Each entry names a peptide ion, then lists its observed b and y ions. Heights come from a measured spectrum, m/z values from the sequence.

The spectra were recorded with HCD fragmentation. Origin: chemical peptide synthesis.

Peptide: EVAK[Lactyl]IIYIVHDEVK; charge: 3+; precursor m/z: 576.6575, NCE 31
147.113 (89%)(y1) 229.118 (52%)(b2) 246.181 (31%)(y2) 314.158 (5%)(y5(2+))
363.693 (35%)(y6(2+)) 375.224 (21%)(y3) 490.251 (68%)(y4) 500.271 (8%)(b4)
501.766 (54%)(y8(2+)) 558.308 (35%)(y9(2+)) 613.356 (8%)(b5) 614.850 (47%)(y10(2+))
627.310 (97%)(y5) 714.909 (38%)(y11(2+)) 726.378 (93%)(y6) 750.427 (33%)(y12(2+))
839.462 (61%)(y7) 889.503 (7%)(b7) 1002.525 (100%)(y8) 1115.609 (31%)(y9)
1228.694 (10%)(y10)

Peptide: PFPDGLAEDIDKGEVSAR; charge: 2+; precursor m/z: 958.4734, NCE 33
175.119 (20%)(y1) 245.128 (22%)(b2) 246.156 (2%)(y2) 333.188 (8%)(y3)
432.257 (11%)(y4) 457.208 (4%)(b4) 514.230 (1%)(b5) 545.280 (2%)(y10(2+))
561.299 (2%)(y5) 609.802 (1%)(y11(2+)) 618.321 (21%)(y6) 627.314 (4%)(b6)
645.320 (7%)(y12(2+)) 698.351 (1%)(b7) 701.862 (1%)(y13(2+)) 730.373 (23%)(y14(2+))
746.416 (42%)(y7) 787.886 (7%)(y15(2+)) 827.393 (8%)(b8) 836.413 (100%)(y16(2+))
861.442 (21%)(y8) 909.947 (14%)(y17(2+)) 942.420 (4%)(b9) 974.527 (27%)(y9)
1055.504 (3%)(b10) 1089.553 (27%)(y10) 1170.531 (2%)(b11) 1218.596 (33%)(y11)
1289.633 (50%)(y12) 1402.717 (6%)(y13) 1459.739 (22%)(y14) 1484.690 (1%)(b14)
1574.766 (7%)(y15) 1671.818 (22%)(y16)

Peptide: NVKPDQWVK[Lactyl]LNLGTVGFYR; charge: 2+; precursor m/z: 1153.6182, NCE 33
175.119 (38%)(y1) 214.119 (30%)(b2) 542.272 (18%)(y4) 799.410 (34%)(y7)
912.494 (19%)(y8) 1026.537 (60%)(y9) 1047.062 (33%)(y17(2+)) 1139.621 (57%)(y10)
1339.737 (100%)(y11) 1438.805 (65%)(y12) 1624.885 (41%)(y13) 1752.943 (24%)(y14)
1965.023 (73%)(y16)

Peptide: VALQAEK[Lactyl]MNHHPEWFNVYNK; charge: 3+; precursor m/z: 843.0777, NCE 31
131.081 (5%)(y2(2+)) 147.113 (32%)(y1) 171.113 (100%)(b2) 261.156 (66%)(y2)
262.147 (31%)(y4(2+)) 284.197 (30%)(b3) 412.255 (8%)(b4) 424.219 (45%)(y3)
483.293 (9%)(b5) 523.287 (4%)(y4) 529.271 (2%)(b9(2+)) 550.264 (7%)(y8(2+))
598.790 (2%)(y9(2+)) 612.335 (11%)(b6) 637.330 (8%)(y5) 667.320 (1%)(y10(2+))
735.849 (7%)(y11(2+)) 779.378 (13%)(b13(2+)) 792.871 (3%)(y12(2+)) 943.492 (6%)(b8)
958.449 (9%)(y14(2+)) 970.478 (13%)(y7) 1002.973 (5%)(b16(2+)) 1022.970 (45%)(y15(2+))
1052.507 (10%)(b17(2+)) 1057.535 (1%)(b9) 1058.489 (33%)(y16(2+)) 1099.521 (4%)(y8)
1122.518 (5%)(y17(2+)) 1134.039 (3%)(b18(2+)) 1179.060 (23%)(y18(2+)) 1194.594 (7%)(b10)
1196.573 (48%)(y9) 1214.579 (11%)(y19(2+)) 1331.652 (6%)(b11) 1333.632 (9%)(y10)
1470.691 (2%)(y11)

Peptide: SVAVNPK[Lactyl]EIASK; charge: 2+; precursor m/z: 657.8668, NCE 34
147.113 (34%)(y1) 187.108 (63%)(b2) 234.145 (9%)(y2) 258.145 (85%)(b3)
305.182 (11%)(y3) 357.213 (7%)(b4) 418.266 (10%)(y4) 422.742 (19%)(y7(2+))
471.256 (10%)(b5) 547.309 (9%)(y5) 844.477 (100%)(y7) 958.520 (63%)(y8)
1057.589 (16%)(y9) 1128.626 (29%)(y10)

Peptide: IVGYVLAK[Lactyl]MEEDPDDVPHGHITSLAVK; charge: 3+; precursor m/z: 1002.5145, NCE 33
147.113 (18%)(y1) 213.160 (45%)(b2) 270.181 (42%)(b3) 317.218 (16%)(y3)
430.302 (8%)(y4) 433.245 (52%)(b4) 532.313 (15%)(b5) 580.333 (20%)(y11(2+))
618.382 (13%)(y6) 629.867 (13%)(y12(2+)) 793.420 (57%)(y15(2+)) 850.934 (15%)(y16(2+))
925.547 (25%)(y9) 979.976 (19%)(y18(2+)) 1045.497 (14%)(y19(2+)) 1062.605 (13%)(y10)
1145.555 (13%)(y20(2+)) 1159.658 (100%)(y11) 1181.073 (14%)(y21(2+)) 1237.615 (12%)(y22(2+))
1258.727 (20%)(y12) 1373.754 (14%)(y13) 1420.703 (10%)(b12) 1585.833 (58%)(y15)

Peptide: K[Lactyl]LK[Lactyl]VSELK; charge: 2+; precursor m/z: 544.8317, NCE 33
147.113 (26%)(y1) 260.197 (31%)(y2) 314.207 (23%)(b2) 350.716 (1%)(b5(2+))
388.232 (2%)(y6(2+)) 389.239 (5%)(y3) 444.774 (3%)(y7(2+)) 471.779 (1%)(b7(2+))
476.271 (35%)(y4) 514.324 (41%)(b3) 575.340 (37%)(y5) 613.392 (9%)(b4)
700.424 (1%)(b5) 775.456 (100%)(y6) 888.540 (41%)(y7) 942.551 (1%)(b7)

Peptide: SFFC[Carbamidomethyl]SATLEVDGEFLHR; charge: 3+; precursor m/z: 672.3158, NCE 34
175.119 (66%)(y1) 235.108 (76%)(b2) 312.178 (23%)(y2) 382.176 (7%)(b3)
425.262 (9%)(y3) 551.270 (11%)(y9(2+)) 572.330 (24%)(y4) 758.394 (85%)(y6)
873.421 (100%)(y7) 972.490 (72%)(y8) 1101.532 (84%)(y9) 1214.616 (38%)(y10)
1315.664 (37%)(y11) 1386.701 (13%)(y12) 1473.733 (15%)(y13)

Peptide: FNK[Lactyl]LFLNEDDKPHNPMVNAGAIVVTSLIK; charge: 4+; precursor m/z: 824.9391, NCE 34
147.113 (28%)(y1) 187.144 (6%)(y3(2+)) 260.197 (17%)(y2) 262.119 (19%)(b2)
373.281 (7%)(y3) 460.313 (19%)(y4) 462.235 (81%)(b3) 472.313 (6%)(y9(2+))
561.361 (42%)(y5) 575.319 (23%)(b4) 660.429 (85%)(y6) 704.679 (8%)(b17(3+))
722.387 (17%)(b5) 759.497 (100%)(y7) 835.471 (8%)(b6) 872.582 (33%)(y8)
943.619 (9%)(y9) 949.514 (7%)(b7) 1000.640 (26%)(y10) 1056.515 (12%)(b17(2+))
1078.557 (8%)(b8) 1113.536 (18%)(b18(2+)) 1177.565 (20%)(b20(2+)) 1213.084 (19%)(b21(2+))